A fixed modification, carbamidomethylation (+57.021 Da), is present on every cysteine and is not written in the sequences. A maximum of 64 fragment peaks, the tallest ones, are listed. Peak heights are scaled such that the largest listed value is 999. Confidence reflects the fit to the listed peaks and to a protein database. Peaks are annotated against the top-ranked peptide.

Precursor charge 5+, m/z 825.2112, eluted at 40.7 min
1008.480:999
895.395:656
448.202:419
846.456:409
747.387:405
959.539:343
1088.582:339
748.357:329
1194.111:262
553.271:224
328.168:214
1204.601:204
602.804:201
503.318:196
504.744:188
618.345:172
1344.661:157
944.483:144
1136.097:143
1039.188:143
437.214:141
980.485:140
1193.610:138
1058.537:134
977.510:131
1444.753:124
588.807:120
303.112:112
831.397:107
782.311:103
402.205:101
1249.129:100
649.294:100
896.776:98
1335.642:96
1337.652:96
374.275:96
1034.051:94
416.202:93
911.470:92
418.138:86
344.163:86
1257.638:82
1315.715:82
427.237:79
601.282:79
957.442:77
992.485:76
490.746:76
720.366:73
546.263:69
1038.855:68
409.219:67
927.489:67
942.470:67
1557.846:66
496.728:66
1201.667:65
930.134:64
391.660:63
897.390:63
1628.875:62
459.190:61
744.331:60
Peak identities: no assignments
Assignment: no peptide assigned
Measured neutral mass: 4121.020 Da

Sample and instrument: Sample conditions: organism: SEM1b microbial consortium (Ruminiclostridium thermocellum, Coprothermobacter proteolyticus, Methanothermobacter thermautotrophicus and others); material: cells from culture; medium: spruce cellulose medium; time: 18 h. Proteins were cut into peptides with trypsin. Spectra were acquired by HCD fragmentation; the instrument was Q Exactive.